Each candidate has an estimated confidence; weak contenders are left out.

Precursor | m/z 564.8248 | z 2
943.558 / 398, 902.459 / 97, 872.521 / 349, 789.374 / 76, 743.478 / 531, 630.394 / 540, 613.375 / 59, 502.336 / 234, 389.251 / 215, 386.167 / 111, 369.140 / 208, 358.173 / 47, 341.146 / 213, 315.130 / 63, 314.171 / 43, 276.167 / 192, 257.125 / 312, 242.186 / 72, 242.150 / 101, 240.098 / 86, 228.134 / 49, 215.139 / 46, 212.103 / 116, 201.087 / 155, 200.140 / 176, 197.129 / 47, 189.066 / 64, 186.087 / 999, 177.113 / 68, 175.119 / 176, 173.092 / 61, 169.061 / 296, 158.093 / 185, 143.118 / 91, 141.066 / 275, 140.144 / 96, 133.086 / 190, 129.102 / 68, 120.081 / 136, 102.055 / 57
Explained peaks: 175.12 [y1] | 276.17 [y2] | 389.25 [y3] | 502.34 [y4] | 630.39 [y5] | 743.48 [y6] | 872.52 [y7] | 943.56 [y8] | 186.09 [b2] | 257.13 [b3] | 386.17 [b4] | 169.06 [b2-NH3] | 240.10 [b3-NH3] | 369.14 [b4-NH3] | 158.09 [a2] | 358.17 [a4] | 173.09 [internal AQ(+0.98)-CO] | 197.13 [internal LT-H2O] | 201.09 [internal AQ(+0.98)] | 215.14 [internal LT] | 242.15 [internal IQ] | 314.17 [internal AQ(+0.98)I] | 315.13 [internal NAQ(+0.98)]
Peptide: ANAQ(+0.98)IQILTR (very high, 99%)
Calculated mass: 1127.6299 Da
Backbone bonds with an ion: 8 of 9
Protein: C-type lectin domain family 4 member K (CD207, Q9UJ71)
Location: 133-142
Organism: Homo sapiens

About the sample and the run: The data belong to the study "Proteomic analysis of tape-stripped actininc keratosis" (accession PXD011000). Taxonomy: Homo sapiens. Sample details: material: skin stratum corneum (tape strip); clinical group: normal skin. Digestion: trypsin. Run on Q Exactive, fragmented with HCD.